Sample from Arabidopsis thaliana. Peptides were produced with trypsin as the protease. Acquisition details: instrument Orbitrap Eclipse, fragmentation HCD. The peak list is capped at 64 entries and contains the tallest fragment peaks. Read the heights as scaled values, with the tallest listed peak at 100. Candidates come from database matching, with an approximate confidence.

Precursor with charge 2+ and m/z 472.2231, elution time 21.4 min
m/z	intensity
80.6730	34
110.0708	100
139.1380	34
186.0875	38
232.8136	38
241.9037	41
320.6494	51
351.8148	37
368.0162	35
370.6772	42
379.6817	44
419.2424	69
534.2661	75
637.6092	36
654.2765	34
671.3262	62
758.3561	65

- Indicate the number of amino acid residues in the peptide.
  A total of 8 residues.

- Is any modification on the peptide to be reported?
  No.

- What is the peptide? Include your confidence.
  - GQSHDFPR 99%

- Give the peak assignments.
  imm(H) 110.0708
y4 534.2661
y3 419.2424
y6 758.3561
y5 671.3262
y6²⁺ 379.6817
y6-H2O²⁺ 370.6772
b2 186.0875